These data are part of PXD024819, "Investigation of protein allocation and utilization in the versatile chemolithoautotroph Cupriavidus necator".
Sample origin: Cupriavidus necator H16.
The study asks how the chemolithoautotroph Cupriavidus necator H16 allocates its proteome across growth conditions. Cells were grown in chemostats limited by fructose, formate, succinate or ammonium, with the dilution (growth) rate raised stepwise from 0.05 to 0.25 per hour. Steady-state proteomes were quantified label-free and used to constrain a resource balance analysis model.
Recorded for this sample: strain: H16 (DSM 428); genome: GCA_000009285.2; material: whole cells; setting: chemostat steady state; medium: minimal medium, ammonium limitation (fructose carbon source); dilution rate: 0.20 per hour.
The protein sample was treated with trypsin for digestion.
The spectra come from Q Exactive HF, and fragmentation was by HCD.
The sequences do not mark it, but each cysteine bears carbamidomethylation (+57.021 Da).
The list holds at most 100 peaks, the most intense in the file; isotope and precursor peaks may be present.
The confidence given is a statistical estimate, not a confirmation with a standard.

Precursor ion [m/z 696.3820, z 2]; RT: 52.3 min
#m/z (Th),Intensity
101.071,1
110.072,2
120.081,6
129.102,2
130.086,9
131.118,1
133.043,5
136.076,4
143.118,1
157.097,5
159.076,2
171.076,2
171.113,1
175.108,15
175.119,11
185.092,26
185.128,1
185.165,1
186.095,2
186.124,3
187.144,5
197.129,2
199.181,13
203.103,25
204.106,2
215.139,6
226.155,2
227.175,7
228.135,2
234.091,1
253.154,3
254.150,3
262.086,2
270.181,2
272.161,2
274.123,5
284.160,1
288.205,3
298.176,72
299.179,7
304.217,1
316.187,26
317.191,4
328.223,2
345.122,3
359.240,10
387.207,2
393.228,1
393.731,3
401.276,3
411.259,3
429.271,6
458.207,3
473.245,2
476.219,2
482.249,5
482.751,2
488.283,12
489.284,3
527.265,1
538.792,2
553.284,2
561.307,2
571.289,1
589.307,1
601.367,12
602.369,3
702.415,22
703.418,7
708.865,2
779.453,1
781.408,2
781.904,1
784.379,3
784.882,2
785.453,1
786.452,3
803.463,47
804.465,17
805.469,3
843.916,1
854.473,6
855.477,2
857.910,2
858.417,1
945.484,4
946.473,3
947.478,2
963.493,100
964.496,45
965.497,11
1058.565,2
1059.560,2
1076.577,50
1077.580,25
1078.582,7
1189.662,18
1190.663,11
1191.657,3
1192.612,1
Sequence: TTLLCTTIEALR
How sure: 0.99
Modified residues: only the fixed ones | Molecular formula: C59H106N16O20S | Calculated monoisotopic mass: 1390.7490 Da | Error: +0.3 ppm | Backbone bonds with an ion: 10 of 11 | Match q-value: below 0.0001 | Organism: Cupriavidus necator | Order not shown by the fragments: none
Peaks accounted for: 133.043 = imm C(cam); 175.108 = a2; 175.119 = y1; 185.092 = b2-H2O; 185.128 = internal-AL; 186.095 = b2-H2O 13C; 187.144 = internal-TL-CO; 197.129 = internal-TL-H2O; 199.181 = internal-LL-CO; 203.103 = b2; 204.106 = b2 13C; 215.139 = internal-TL; 227.175 = internal-LL; 234.091 = internal-CT-CO; 262.086 = internal-CT; 274.123 = internal-LC; 288.205 = y2; 298.176 = b3-H2O; 299.179 = b3-H2O 13C; 316.187 = b3; 317.191 = b3 13C; 328.223 = internal-TLL; 359.240 = y3; 387.207 = internal-LLC; 393.228 = y7-H2O++; 401.276 = a4; 411.259 = b4-H2O; 429.271 = b4; 473.245 = y8-H2O++; 476.219 = internal-LCTT; 482.249 = y8++; 482.751 = y8++ 13C; 488.283 = y4; 489.284 = y4 13C; 538.792 = y9++; 561.307 = a5; 571.289 = b5-H2O; 589.307 = b5; 601.367 = y5; 602.369 = y5 13C; 702.415 = y6; 703.418 = y6 13C; 785.453 = y7-H2O; 803.463 = y7; 804.465 = y7 13C; 805.469 = y7 13C2; 945.484 = y8-H2O; 946.473 = y8-NH3; 947.478 = y8-NH3 13C; 963.493 = y8; 964.496 = y8 13C; 965.497 = y8 13C2; 1058.565 = y9-H2O; 1059.560 = y9-H2O 13C; 1076.577 = y9; 1077.580 = y9 13C; 1078.582 = y9 13C2; 1189.662 = y10; 1190.663 = y10 13C; 1191.657 = y10 13C2